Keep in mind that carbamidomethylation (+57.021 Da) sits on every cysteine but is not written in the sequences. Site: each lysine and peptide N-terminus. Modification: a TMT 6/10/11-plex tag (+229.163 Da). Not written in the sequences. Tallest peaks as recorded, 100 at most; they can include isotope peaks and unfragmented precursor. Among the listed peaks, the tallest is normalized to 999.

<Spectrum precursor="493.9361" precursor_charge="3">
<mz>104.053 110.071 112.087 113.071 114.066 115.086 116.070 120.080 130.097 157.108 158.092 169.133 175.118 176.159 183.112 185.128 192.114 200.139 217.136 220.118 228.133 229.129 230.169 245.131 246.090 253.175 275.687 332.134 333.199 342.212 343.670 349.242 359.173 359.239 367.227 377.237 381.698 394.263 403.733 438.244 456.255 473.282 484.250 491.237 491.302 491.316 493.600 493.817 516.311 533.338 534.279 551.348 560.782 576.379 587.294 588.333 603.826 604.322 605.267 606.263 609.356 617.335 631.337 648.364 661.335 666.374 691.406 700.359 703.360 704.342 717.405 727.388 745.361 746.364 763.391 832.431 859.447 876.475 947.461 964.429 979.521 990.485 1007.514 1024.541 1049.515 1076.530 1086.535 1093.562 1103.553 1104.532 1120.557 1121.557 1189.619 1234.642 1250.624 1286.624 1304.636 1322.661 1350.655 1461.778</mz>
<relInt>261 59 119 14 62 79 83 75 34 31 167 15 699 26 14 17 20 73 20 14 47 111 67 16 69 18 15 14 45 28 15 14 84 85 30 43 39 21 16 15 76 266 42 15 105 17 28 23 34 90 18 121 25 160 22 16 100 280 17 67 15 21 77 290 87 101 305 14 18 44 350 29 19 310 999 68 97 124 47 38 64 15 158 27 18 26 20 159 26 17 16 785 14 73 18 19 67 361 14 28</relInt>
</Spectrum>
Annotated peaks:
* 175.118 = y1 +R
* 359.239 = y3 +IA
* 473.282 = y4 +N
* 604.322 = y5 +M
* 717.405 = y6 +L
* 832.431 = y7 +D
* 947.461 = y8 +D
* 1103.553 = y9 +R
* 377.237 = b1 +F
* 533.338 = b2 +R
* 648.364 = b3 +D
* 763.391 = b4 +D
* 876.475 = b5 +L
* 1007.514 = b6 +M
* 1121.557 = b7 +N
* 1234.642 = b8 +I
* 157.108 = y1-18
* 158.092 = y1-17
* 229.129 = y2-17
* 342.212 = y3-17
* 456.255 = y4-17
* 587.294 = y5-17
* 1086.535 = y9-17
* 516.311 = b2-17
* 631.337 = b3-17
* 746.364 = b4-17
* 859.447 = b5-17
* 990.485 = b6-17
* 1104.532 = b7-17
* 349.242 = a1
* 979.521 = a6
* 1093.562 = a7
* 185.128 = int. IA
* 200.139 = int. NI-28
* 217.136 = int. LM-28
* 228.133 = int. NI
* 245.131 = int. LM
* 246.090 = int. MN
* 359.173 = int. LMN
* 104.053 = imm. M
* 112.087 = imm. R-17
* 120.080 = imm. F
* 230.169 = cleaved tag
Candidates, best first:
#1 FRDDLMNIAR - 99%
Mass error: -0.1 ppm
From protein: T-complex protein 1 subunit beta (NEMVEDRAFT_v1g124119, A7SMT4)

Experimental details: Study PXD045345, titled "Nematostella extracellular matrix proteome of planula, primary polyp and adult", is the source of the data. The biological material was derived from Nematostella vectensis. Sample details: material: decellularized mesoglea (extracellular matrix). Proteins were cut into peptides with trypsin. Instrument: Q Exactive.